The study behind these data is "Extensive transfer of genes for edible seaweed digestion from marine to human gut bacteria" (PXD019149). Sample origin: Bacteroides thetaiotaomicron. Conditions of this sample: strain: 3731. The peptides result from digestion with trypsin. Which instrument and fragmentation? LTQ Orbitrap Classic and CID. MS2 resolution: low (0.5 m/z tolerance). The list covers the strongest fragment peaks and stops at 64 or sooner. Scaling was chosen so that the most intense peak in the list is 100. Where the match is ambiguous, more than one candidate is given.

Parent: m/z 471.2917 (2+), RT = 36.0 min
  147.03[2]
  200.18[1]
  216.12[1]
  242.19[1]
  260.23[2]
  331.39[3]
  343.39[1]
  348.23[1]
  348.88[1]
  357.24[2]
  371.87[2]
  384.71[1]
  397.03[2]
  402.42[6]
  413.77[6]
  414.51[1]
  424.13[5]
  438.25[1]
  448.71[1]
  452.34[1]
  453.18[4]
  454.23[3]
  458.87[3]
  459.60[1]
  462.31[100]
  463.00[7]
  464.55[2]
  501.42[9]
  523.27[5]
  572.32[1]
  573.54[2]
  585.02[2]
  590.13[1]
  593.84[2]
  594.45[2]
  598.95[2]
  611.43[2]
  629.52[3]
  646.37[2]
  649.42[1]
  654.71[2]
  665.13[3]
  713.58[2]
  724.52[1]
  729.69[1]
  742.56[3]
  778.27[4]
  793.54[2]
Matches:
  QALQVAALK - 99%
Chemical formula: C42H76N12O12 | Explained intensity: 63% | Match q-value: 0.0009 | Protein: Aspartate carbamoyltransferase regulatory chain (pyrI, Q8A9S4) | Protein positions: 6-14 | Taxon: Bacteroides thetaiotaomicron | Neutral mass: 940.569 Da
Fragment annotation: 147.03 -> y1, 331.39 -> y3, 402.42 -> y4, 501.42 -> y5, 629.52 -> y6, 742.56 -> y7, 523.27 -> b5-NH3, 594.45 -> b6-NH3, 462.31 -> p-H2O^2